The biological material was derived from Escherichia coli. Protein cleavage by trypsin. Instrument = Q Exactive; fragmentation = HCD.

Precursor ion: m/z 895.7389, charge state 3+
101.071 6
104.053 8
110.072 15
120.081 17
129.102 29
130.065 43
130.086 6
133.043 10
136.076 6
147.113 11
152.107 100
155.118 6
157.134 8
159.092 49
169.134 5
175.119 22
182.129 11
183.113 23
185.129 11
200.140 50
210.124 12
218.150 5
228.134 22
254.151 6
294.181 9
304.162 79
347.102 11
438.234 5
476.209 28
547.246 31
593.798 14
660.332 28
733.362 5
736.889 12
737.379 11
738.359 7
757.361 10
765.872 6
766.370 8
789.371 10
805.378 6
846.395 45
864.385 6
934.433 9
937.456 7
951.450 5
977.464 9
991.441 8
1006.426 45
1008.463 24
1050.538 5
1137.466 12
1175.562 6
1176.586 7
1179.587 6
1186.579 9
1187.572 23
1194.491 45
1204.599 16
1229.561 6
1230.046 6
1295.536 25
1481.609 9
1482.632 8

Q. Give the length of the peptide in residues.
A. 24 amino acid residues.

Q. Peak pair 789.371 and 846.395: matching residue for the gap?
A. Taking the difference yields 57.024, in agreement with glycine (G), residue mass 57.021.

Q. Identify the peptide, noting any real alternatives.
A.
* QVIDASHAEGK[Crotonyl]WTGMC[Carbamidomethyl]GELAGDER: firm, 99%

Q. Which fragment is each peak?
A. 304.162 y2, 200.140 a2, 159.092 immonium W, 1194.491 y11, 846.395 y8, 1006.426 y9, 547.246 y5, 660.332 y6, 476.209 y4, 1295.536 y12, 1008.463 b10, 1187.572 b11-NH3, 228.134 b2, 175.119 y1, 1204.599 b11, 110.072 immonium H, 593.798 b11-H2O++, 1137.466 y10, 210.124 b2-H2O, 185.129 int LA, 347.102 int C[Carbamidomethyl]GE, 789.371 y7, 133.043 immonium C(cam), 1481.609 y13, 934.433 b9-NH3, 1186.579 b11-H2O, 766.370 b14-NH3++, 104.053 immonium M, 991.441 b10-NH3, 157.134 int LA-CO, 254.151 int GK[Crotonyl], 765.872 b14-H2O++, 101.071 a1, 805.378 b8-NH3, 438.234 b4-H2O, 951.450 b9, 733.362 b7-H2O

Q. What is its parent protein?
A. Phosphoenolpyruvate-protein phosphotransferase (ptsI, P08839), residues 487 to 510.